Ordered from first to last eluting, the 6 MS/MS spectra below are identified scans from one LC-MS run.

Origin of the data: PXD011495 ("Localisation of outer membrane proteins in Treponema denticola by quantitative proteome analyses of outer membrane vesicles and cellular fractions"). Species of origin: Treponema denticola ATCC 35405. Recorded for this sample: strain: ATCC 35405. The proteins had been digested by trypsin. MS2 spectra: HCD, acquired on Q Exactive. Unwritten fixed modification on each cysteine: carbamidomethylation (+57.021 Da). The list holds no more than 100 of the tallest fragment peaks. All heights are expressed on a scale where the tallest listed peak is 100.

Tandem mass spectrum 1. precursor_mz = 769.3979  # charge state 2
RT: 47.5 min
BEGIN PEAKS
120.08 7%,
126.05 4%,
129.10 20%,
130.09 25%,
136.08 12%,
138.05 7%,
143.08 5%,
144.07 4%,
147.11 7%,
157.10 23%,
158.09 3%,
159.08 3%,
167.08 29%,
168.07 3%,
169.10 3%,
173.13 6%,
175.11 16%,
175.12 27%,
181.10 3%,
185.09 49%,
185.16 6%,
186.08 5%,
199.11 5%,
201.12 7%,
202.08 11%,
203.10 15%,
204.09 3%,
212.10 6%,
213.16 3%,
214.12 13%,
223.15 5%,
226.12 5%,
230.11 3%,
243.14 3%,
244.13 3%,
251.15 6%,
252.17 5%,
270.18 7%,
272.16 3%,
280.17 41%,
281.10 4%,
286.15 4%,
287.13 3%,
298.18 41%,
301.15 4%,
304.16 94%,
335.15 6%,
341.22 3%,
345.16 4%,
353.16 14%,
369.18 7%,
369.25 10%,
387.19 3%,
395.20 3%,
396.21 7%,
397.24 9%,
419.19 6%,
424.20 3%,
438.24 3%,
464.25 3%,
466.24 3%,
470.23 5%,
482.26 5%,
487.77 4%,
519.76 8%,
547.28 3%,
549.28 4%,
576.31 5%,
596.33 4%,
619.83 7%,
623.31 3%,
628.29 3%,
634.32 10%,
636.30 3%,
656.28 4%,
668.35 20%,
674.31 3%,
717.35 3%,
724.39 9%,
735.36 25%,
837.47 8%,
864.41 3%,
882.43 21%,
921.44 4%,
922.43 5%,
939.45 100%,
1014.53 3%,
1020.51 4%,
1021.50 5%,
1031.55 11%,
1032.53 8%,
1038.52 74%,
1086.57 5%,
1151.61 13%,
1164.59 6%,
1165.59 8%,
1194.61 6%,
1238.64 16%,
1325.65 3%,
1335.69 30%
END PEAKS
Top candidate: TTPSIVGFTSKDER (prob. 99%)
Precursor mass error: +1.9 ppm
From protein: Chaperone protein DnaK (dnaK, Q73Q16)
Species: Treponema denticola
Residues the ladder does not order: none
Interpreted peaks: 939.45 -> y8; 304.16 -> y2; 1038.52 -> y9; 185.09 -> b2-H2O; 280.17 -> int(PSI-H2O); 298.18 -> int(PSI); 1335.69 -> y12; 175.12 -> y1; 735.36 -> y6; 157.10 -> int(VG); 882.43 -> y7; 129.10 -> int(VG-CO); 668.35 -> y12^2; 175.11 -> a2; 1238.64 -> y11; 203.10 -> b2; 1151.61 -> y10; 634.32 -> y5; 397.24 -> int(PSIV); 519.76 -> y9^2; 201.12 -> int(SI); 270.18 -> int(IVG); 619.83 -> y11^2; 120.08 -> immonium F; 369.18 -> b4-H2O; 173.13 -> int(SI-CO); 419.19 -> y3; 185.16 -> int(IV-CO); 1021.50 -> y9-NH3; 470.23 -> y8^2; 482.26 -> b5-H2O; 922.43 -> y8-NH3; 199.11 -> int(TP); 576.31 -> y10^2; 921.44 -> y8-H2O; 1020.51 -> y9-H2O; 286.15 -> y2-H2O; 464.25 -> int(FTSK); 272.16 -> a3; 717.35 -> y6-H2O; 158.09 -> y1-NH3; 547.28 -> y4; 387.19 -> b4; 181.10 -> int(TP-H2O); 244.13 -> int(KD); 287.13 -> y2-NH3; 213.16 -> int(IV)

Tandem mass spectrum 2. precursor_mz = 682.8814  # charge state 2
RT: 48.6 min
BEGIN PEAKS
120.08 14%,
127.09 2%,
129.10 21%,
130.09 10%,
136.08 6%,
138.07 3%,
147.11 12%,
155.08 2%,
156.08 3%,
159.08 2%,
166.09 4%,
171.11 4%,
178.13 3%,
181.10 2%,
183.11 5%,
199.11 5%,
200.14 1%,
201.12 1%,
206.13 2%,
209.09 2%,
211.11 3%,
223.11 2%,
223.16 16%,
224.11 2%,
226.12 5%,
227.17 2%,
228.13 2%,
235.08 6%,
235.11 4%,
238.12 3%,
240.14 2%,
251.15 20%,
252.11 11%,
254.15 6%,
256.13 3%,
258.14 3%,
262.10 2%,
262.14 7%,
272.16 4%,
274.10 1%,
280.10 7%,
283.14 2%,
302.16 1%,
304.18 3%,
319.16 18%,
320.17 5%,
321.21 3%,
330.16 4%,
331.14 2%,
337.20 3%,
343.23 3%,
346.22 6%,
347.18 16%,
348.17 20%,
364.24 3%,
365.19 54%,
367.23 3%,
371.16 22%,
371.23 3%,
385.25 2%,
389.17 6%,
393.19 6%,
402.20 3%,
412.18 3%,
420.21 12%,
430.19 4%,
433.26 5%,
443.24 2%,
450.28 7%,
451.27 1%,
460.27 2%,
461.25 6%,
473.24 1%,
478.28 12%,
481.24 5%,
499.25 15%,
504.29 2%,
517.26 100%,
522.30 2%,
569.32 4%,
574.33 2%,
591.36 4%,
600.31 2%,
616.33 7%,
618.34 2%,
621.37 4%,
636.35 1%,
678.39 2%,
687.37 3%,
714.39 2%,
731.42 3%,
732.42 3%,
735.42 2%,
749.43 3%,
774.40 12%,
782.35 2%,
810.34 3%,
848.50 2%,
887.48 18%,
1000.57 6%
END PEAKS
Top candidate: LNHLLSAVPTGDK (prob. 99%)
Precursor mass error: +1.7 ppm
From protein: Major outer sheath protein (TDE_0405, F7IWF6)
Species: Treponema denticola
Residues the ladder does not order: L1-N2
Interpreted peaks: 517.26 -> y5; 365.19 -> b3; 371.16 -> int(PTGD); 129.10 -> y1-H2O; 348.17 -> b3-NH3; 251.15 -> int(HL); 887.48 -> y9; 319.16 -> y3; 223.16 -> int(HL-CO); 347.18 -> b3-H2O; 499.25 -> y5-H2O; 420.21 -> y4; 478.28 -> b4; 774.40 -> y8; 147.11 -> y1; 252.11 -> int(NH); 130.09 -> y1-NH3; 450.28 -> a4; 616.33 -> y6; 262.14 -> y2; 461.25 -> b4-NH3; 1000.57 -> y10; 254.15 -> int(LSA-H2O); 199.11 -> int(PT); 183.11 -> int(LS-H2O); 591.36 -> b5; 569.32 -> y11^2; 171.11 -> int(AV); 272.16 -> int(LSA); 687.37 -> y7; 371.23 -> int(LSAV); 238.12 -> int(PTG-H2O); 402.20 -> y4-H2O; 258.14 -> int(SAV); 749.43 -> b7; 731.42 -> b7-H2O; 256.13 -> int(PTG); 337.20 -> a3; 211.11 -> b2-NH3; 364.24 -> int(HLL); 240.14 -> int(SAV-H2O); 224.11 -> int(NH-CO); 228.13 -> b2; 227.17 -> int(LL); 181.10 -> int(PT-H2O); 574.33 -> b5-NH3; 848.50 -> b8; 385.25 -> int(LLSA); 678.39 -> b6; 460.27 -> b4-H2O; 159.08 -> int(SA); 200.14 -> a2; 274.10 -> int(TGD); 201.12 -> int(LS)

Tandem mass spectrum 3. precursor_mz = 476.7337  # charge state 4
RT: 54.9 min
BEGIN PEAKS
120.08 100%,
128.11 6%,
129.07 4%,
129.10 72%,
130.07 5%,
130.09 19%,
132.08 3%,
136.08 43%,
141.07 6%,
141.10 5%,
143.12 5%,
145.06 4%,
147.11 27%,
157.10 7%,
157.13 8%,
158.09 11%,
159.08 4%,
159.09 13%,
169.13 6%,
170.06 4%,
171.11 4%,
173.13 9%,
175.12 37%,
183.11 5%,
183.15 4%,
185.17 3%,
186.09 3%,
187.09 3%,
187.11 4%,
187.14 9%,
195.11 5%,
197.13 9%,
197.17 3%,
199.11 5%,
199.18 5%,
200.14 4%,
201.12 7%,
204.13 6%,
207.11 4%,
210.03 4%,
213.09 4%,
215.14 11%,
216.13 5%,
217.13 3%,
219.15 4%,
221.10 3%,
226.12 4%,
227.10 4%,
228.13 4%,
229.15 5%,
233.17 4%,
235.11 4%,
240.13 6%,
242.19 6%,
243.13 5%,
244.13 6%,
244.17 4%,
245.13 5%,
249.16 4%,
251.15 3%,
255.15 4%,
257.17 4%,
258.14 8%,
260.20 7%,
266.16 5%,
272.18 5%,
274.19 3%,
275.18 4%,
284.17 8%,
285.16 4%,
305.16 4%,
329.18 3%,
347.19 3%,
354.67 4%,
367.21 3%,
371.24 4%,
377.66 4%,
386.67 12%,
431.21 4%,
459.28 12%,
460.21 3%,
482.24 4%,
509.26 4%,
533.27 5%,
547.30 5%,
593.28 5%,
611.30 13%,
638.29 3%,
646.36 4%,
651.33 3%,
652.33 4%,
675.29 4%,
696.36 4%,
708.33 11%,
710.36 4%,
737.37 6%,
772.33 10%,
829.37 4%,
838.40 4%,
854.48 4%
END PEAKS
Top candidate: EELKELSGVFPEDM[+15.9949]HK (prob. 90%)
Precursor mass error: +1.2 ppm
From protein: Isoleucine--tRNA ligase (ileS, Q73JB2)
Species: Treponema denticola
Residues the ladder does not order: E1-V9, E12-D13
Interpreted peaks: 120.08 -> immonium F; 129.10 -> y1-H2O; 147.11 -> y1; 130.09 -> y1-NH3; 611.30 -> b5-H2O; 386.67 -> y6^2; 708.33 -> y6-CH4SO; 772.33 -> y6; 284.17 -> y2; 258.14 -> int(LSG); 240.13 -> int(LSG-H2O); 737.37 -> b13^2; 244.13 -> int(SGV); 266.16 -> y2-H2O; 675.29 -> y5; 431.21 -> y3; 354.67 -> y6-CH4SO^2; 226.12 -> int(SGV-H2O); 377.66 -> y6-H2O^2; 460.21 -> y7^2; 367.21 -> y3-CH4SO

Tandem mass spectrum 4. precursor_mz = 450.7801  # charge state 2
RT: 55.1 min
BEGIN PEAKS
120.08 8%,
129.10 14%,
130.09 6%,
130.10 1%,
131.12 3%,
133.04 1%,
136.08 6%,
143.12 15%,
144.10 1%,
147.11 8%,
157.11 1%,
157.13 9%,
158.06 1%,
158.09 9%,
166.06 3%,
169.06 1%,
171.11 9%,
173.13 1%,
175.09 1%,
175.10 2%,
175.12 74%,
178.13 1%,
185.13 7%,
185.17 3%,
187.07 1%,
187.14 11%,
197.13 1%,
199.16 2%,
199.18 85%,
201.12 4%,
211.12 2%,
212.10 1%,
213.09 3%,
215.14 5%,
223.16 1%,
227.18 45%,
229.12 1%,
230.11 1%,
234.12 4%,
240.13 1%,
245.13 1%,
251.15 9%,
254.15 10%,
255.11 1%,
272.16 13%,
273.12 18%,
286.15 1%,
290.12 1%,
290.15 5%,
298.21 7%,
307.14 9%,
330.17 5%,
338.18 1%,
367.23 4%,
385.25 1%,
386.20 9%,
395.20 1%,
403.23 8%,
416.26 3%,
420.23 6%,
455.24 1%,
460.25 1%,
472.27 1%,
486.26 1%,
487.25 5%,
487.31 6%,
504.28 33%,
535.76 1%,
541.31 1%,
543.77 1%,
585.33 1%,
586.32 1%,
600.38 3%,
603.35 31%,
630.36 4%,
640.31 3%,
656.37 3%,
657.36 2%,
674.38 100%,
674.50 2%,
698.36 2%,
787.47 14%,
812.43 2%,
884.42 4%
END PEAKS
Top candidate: LLAVTIDR (prob. 99%)
Precursor mass error: +1.8 ppm
From protein: Conserved domain protein (TDE_1664, Q73M46)
Species: Treponema denticola
Residues the ladder does not order: none
Interpreted peaks: 674.38 -> y6; 199.18 -> a2; 175.12 -> y1; 227.18 -> b2; 504.28 -> y4; 603.35 -> y5; 273.12 -> y2-NH3; 143.12 -> int(AV-CO); 787.47 -> y7; 272.16 -> int(AVT); 187.14 -> int(TI-CO); 254.15 -> int(AVT-H2O); 157.13 -> int(LA-CO); 171.11 -> int(AV); 386.20 -> y3-NH3; 158.09 -> y1-NH3; 403.23 -> y3; 298.21 -> b3; 185.13 -> int(LA); 215.14 -> int(TI); 290.15 -> y2; 487.25 -> y4-NH3; 330.17 -> int(TID); 201.12 -> int(VT); 656.37 -> y6-H2O; 657.36 -> y6-NH3; 486.26 -> y4-H2O; 586.32 -> y5-NH3; 173.13 -> int(VT-CO); 157.11 -> y1-H2O; 197.13 -> int(TI-H2O); 229.12 -> int(ID); 385.25 -> int(LAVT); 585.33 -> y5-H2O

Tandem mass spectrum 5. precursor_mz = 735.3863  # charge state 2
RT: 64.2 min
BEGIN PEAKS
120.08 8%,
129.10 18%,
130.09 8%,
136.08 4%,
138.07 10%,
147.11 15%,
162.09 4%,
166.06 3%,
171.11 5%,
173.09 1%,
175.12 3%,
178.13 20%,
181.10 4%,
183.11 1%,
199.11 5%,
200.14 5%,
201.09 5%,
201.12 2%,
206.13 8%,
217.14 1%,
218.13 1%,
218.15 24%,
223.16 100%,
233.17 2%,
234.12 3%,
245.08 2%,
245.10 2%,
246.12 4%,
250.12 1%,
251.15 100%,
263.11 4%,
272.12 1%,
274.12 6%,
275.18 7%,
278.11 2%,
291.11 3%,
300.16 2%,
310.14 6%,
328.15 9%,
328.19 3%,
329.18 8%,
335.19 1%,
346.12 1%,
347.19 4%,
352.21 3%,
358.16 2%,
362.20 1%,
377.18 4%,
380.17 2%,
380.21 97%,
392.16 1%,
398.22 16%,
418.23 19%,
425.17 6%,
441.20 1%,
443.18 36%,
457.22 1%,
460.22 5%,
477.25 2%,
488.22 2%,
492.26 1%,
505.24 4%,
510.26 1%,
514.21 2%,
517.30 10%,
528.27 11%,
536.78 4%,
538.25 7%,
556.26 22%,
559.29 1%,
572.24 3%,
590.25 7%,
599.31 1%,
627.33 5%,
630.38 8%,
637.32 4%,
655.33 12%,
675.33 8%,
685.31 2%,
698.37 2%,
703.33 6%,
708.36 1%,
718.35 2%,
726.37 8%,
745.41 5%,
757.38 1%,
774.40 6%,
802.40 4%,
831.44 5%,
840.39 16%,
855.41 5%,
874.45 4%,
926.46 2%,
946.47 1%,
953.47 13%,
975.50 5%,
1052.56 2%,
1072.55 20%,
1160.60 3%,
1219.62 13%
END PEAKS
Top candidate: HLFPTEDLVAEAK (prob. 99%)
Precursor mass error: +1.3 ppm
From protein: Ornithine carbamoyltransferase, catabolic (arcB, Q73P70)
Species: Treponema denticola
Residues the ladder does not order: H1-L2
Interpreted peaks: 223.16 -> a2; 251.15 -> b2; 380.21 -> b3-H2O; 443.18 -> int(PTED); 218.15 -> y2; 556.26 -> int(PTEDL); 1072.55 -> y10; 418.23 -> y4; 129.10 -> y1-H2O; 398.22 -> b3; 840.39 -> b7; 147.11 -> y1; 953.47 -> b8; 1219.62 -> y11; 655.33 -> int(PTEDLV); 528.27 -> y10-NH3^2; 517.30 -> y5; 328.15 -> int(PTE); 120.08 -> immonium F; 130.09 -> y1-NH3; 630.38 -> y6; 329.18 -> y3-H2O; 310.14 -> int(PTE-H2O); 199.11 -> int(PT); 201.09 -> int(AE); 745.41 -> y7; 171.11 -> int(VA); 200.14 -> y2-H2O; 975.50 -> y9; 874.45 -> y8; 181.10 -> int(PT-H2O); 347.19 -> y3; 536.78 -> y10^2; 328.19 -> int(DLV); 358.16 -> int(EDL); 300.16 -> int(VAE); 201.12 -> y2-NH3; 245.08 -> int(ED); 173.09 -> int(AE-CO); 272.12 -> int(AEA); 346.12 -> int(TED)

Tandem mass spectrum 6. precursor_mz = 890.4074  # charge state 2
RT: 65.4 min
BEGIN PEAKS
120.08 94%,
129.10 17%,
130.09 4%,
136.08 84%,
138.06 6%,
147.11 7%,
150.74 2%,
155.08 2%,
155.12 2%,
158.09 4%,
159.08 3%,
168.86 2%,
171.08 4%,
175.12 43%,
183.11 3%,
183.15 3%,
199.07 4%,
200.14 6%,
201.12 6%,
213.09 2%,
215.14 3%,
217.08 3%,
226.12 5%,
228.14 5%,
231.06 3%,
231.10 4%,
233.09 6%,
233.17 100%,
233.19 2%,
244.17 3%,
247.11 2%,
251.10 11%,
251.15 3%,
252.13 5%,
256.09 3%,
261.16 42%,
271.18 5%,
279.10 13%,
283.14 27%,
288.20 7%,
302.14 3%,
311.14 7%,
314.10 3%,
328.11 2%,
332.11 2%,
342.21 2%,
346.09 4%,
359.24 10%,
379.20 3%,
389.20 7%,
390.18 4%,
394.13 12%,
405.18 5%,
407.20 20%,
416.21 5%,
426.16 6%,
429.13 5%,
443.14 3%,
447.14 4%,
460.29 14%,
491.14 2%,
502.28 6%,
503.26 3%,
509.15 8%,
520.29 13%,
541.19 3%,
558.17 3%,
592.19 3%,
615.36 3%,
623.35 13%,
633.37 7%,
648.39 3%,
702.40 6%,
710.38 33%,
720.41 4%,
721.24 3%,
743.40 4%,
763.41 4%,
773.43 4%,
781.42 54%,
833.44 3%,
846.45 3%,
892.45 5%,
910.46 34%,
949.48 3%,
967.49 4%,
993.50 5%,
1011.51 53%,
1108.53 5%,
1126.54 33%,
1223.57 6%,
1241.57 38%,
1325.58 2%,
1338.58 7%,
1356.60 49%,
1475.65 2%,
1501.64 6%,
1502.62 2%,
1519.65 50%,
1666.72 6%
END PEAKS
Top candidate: IFYDDDTEASYTAIR (prob. 99%)
Precursor mass error: +0.2 ppm
From protein: Lipoprotein, putative (TDE_2015, Q73L50)
Species: Treponema denticola
Residues the ladder does not order: none
Interpreted peaks: 233.17 -> a2; 120.08 -> immonium F; 136.08 -> immonium Y; 781.42 -> y7; 1011.51 -> y9; 1519.65 -> y13; 1356.60 -> y12; 175.12 -> y1; 261.16 -> b2; 1241.57 -> y11; 910.46 -> y8; 710.38 -> y6; 1126.54 -> y10; 283.14 -> int(FY-CO); 460.29 -> y4; 623.35 -> y5; 279.10 -> int(YD); 394.13 -> int(YDD); 251.10 -> int(SY); 359.24 -> y3; 509.15 -> int(YDDD); 1338.58 -> y12-H2O; 288.20 -> y2; 311.14 -> int(FY); 1666.72 -> y14; 1501.64 -> y13-H2O; 233.09 -> int(SY-H2O); 1223.57 -> y11-H2O; 1108.53 -> y10-H2O; 892.45 -> y8-H2O; 271.18 -> y2-NH3; 993.50 -> y9-H2O; 447.14 -> int(DDDT); 158.09 -> y1-NH3; 346.09 -> int(DDD); 199.07 -> int(DT-H2O); 763.41 -> y7-H2O; 231.10 -> int(TE); 314.10 -> int(DDT-H2O); 302.14 -> int(TEA); 217.08 -> int(DT); 231.06 -> int(DD); 541.19 -> int(FYDD); 159.08 -> int(AS); 1502.62 -> y13-NH3; 213.09 -> int(TE-H2O); 342.21 -> y3-NH3; 332.11 -> int(DDT)